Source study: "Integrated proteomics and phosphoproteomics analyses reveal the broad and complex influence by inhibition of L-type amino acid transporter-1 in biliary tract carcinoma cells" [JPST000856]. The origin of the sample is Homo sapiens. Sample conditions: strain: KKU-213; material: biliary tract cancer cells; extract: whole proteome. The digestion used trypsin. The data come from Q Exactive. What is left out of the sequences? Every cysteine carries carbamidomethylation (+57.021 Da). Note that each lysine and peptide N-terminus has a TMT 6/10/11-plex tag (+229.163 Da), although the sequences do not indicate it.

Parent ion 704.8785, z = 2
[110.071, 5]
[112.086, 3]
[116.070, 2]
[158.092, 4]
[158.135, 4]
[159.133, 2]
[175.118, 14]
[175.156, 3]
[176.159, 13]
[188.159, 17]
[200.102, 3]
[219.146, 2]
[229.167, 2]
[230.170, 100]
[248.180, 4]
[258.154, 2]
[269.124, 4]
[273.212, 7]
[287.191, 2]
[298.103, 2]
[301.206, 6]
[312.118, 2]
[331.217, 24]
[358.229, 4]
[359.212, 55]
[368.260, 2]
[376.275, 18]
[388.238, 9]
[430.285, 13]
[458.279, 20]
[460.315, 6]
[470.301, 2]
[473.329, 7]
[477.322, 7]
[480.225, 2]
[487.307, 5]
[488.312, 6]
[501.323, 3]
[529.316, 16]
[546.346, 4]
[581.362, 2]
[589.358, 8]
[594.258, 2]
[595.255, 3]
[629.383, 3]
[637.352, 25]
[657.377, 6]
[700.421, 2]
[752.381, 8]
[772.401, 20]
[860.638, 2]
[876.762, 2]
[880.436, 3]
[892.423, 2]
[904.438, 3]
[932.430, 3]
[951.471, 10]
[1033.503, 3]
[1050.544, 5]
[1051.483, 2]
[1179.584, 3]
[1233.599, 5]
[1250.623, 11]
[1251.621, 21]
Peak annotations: 200.102 internal AQ, 230.170 tag ion, 331.217 a1, 359.212 b1, 376.275 y1, 430.285 a2, 458.279 b2, 477.322 y2, 501.323 a3, 529.316 b3, 629.383 a4, 637.352 y3, 657.377 b4, 752.381 y4, 772.401 b5, 880.436 y5, 904.438 a6, 932.430 b6, 951.471 y6, 1050.544 y7
Best hit: EVAQDCTK
Reliability: 99%
Mods: only the fixed ones | Molecular formula: C53[13C]8H103N13[15N]2O20S | Monoisotopic mass: 1407.7434 Da | Precursor mass error: -0.6 ppm | Bonds covered: 7 of 7 | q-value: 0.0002 | Source protein: Mitochondrial import receptor subunit TOM70 (TOMM70, O94826) | Location: 171-178 | Neutral mass: 1407.742 Da | Residues whose order the peaks leave open: none